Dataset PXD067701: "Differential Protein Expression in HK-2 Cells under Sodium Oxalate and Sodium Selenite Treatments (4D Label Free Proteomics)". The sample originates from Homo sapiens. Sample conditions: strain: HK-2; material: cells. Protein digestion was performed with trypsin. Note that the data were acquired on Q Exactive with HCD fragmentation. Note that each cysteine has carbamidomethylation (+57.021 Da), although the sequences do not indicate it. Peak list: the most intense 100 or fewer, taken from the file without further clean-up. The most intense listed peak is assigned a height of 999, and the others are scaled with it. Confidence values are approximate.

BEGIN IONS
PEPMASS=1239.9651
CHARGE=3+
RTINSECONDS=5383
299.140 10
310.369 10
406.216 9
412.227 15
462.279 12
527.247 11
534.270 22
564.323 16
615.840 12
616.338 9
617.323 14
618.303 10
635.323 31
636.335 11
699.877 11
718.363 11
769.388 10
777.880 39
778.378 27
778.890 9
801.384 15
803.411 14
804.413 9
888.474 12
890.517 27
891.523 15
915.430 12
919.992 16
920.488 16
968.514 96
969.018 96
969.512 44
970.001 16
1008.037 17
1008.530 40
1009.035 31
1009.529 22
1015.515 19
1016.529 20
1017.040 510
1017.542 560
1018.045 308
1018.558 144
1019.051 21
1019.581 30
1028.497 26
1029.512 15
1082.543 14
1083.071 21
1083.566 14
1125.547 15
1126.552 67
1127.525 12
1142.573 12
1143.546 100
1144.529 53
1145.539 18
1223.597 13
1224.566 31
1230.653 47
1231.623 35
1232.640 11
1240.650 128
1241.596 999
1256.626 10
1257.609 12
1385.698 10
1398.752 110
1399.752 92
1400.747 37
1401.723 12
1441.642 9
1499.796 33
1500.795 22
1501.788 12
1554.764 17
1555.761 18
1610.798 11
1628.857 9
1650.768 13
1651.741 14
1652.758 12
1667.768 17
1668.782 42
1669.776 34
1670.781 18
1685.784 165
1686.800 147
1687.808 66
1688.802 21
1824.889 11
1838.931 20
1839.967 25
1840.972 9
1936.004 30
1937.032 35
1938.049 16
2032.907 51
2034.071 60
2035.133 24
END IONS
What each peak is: y4+ at 462.279 | y8+ at 890.517 | y11+ at 1230.653 | y11++ at 615.840 | y13+ at 1398.752 | y13++ at 699.877 | y14+ at 1499.796 | y17+ at 1838.931 | y17++ at 919.992 | y18+ at 1936.004 | y18++ at 968.514 | y19++ at 1017.040 | y20++ at 1082.543 | b8+ at 801.384 | b9+ at 915.430 | b10+ at 1028.497 | b11+ at 1143.546 | b14+ at 1441.642 | b15+ at 1554.764 | b15++ at 777.880 | b16+ at 1685.784 | y15-NH3+ at 1610.798 | y19-H2O++ at 1008.037 | y19-NH3++ at 1008.530 | b11-H2O+ at 1125.547 | b16-H2O+ at 1667.768 | b16-NH3+ at 1668.782 | internal PPPNQ at 534.270 | internal PPPNQT at 635.323 | y11++ 13C at 616.338 | b15++ 13C at 778.378 | y8+ 13C at 891.523 | y17++ 13C at 920.488 | y18++ 13C at 969.018 | y18++ 13C2 at 969.512 | y19-NH3++ 13C at 1009.035 | y19-NH3++ 13C2 at 1009.529 | y19++ 13C at 1017.542 | y19++ 13C2 at 1018.045 | y13+ 13C at 1399.752 | y13+ 13C2 at 1400.747 | y14+ 13C at 1500.795 | y14+ 13C2 at 1501.788 | b15+ 13C at 1555.761 | b16-NH3+ 13C at 1669.776 | b16-NH3+ 13C2 at 1670.781 | b16+ 13C at 1686.800 | b16+ 13C2 at 1687.808 | b16+ 13C3 at 1688.802
Match: GTAAENKENLDPSNLMPPPNQTPAPDQPFALSTVR
Probability: 0.90
Modifications: none; Theoretical neutral mass: 3716.8104 Da; Mass error: +16.9 ppm; Intensity explained: 59%; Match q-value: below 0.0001; Protein: Holocytochrome c-type synthase (HCCS, P53701); Location: 70-104; Taxon: Homo sapiens; Stretches of unproven order: G1-E8, P12-N14, P19-Q21, P23-A24, P25-Q27, P28-L31, S32-R35